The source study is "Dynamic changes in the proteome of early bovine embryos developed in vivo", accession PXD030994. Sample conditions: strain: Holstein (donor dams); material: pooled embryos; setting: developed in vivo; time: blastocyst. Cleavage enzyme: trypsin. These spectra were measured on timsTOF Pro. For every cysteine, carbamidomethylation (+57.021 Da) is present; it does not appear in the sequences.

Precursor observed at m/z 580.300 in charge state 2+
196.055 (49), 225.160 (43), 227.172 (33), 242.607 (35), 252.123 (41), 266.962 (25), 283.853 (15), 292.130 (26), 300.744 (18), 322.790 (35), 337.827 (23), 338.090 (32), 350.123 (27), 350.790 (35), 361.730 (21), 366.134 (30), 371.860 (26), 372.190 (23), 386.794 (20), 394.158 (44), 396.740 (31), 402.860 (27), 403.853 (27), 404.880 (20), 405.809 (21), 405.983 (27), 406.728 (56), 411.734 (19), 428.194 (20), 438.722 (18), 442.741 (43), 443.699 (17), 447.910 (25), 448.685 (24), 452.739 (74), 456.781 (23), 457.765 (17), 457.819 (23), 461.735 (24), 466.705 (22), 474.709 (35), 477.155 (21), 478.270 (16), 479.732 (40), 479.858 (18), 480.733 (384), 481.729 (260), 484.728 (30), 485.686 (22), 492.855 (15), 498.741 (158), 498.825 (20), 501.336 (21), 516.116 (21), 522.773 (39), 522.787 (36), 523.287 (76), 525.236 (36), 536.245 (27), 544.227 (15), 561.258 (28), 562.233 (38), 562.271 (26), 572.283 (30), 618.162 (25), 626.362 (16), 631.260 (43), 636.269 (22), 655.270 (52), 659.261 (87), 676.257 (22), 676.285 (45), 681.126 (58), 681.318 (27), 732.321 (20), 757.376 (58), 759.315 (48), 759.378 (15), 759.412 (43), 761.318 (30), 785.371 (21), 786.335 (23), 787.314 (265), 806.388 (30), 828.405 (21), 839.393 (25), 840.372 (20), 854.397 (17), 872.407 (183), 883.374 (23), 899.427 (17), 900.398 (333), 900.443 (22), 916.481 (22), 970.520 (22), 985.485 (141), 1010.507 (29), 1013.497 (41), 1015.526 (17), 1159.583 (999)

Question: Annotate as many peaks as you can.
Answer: 501.336 [y4+], 759.412 [y6+], 522.787 [y8++], 659.261 [b5+], 787.314 [b6+], 394.158 [b6++], 900.398 [b7+], 1013.497 [b8+], 883.374 [b7-NH3+], 498.741 [b8-NH3++], 631.260 [a5+], 759.315 [a6+], 872.407 [a7+], 985.485 [a8+], 1159.583 [p+]

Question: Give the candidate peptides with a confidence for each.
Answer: DEREEQLIK
How sure: good

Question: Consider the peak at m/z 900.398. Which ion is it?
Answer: m/z 900.398 = b7+; the first 7 residues (DEREEQL), charge 1+.

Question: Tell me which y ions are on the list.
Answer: y4, y6 and y8.